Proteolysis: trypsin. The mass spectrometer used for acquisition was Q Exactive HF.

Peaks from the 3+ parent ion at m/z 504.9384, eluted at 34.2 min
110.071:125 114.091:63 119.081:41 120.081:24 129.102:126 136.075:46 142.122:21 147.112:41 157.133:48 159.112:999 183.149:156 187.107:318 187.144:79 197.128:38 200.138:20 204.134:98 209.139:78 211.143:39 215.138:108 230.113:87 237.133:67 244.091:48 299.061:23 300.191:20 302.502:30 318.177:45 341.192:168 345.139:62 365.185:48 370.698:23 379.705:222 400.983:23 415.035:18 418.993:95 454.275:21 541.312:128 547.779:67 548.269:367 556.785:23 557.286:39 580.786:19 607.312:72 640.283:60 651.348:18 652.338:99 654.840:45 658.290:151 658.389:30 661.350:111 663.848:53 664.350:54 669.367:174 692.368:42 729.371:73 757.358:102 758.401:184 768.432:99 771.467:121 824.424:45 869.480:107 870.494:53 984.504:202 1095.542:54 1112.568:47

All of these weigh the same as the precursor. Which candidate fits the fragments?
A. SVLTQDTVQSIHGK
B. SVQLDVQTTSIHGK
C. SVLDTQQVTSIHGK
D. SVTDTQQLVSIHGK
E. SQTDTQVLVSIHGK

Option: A; peptide: SVLTQDTVQSIHGK. b and y ions matched: 15 for A, 7 for B, 10 for C, 7 for D and 5 for E.

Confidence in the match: near certain
Peak annotations: 159.112 is a2+, 548.269 is y10-NH3++, 187.107 is b2+, 984.504 is y9+, 669.367 is y6+, 341.192 is y3+, 541.312 is y5+, 129.102 is y1-H2O+, 110.071 is H immonium, 215.138 is internal LT, 869.480 is y8+, 652.338 is y6-NH3+, 768.432 is y7+, 204.134 is y2+, 230.113 is internal TQ, 187.144 is internal LT-CO, 607.312 is y11++, 547.779 is y10-H2O++, 345.139 is internal TQD, 1095.542 is y10-NH3+, 664.350 is y12++ isotope, 663.848 is y12++, 244.091 is internal QD, 1112.568 is y10+, 654.840 is y12-H2O++, 147.112 is y1+, 197.128 is internal LT-H2O, 556.785 is y10++, 454.275 is y4+, 300.191 is b3+, 651.348 is y6-H2O+
Probable co-eluting peptide: ATHGFSGVPITENGK (3+), giving 318.177 is y3+, 658.290 is b7+, 661.350 is y6+, 757.358 is b8+, 758.401 is y7+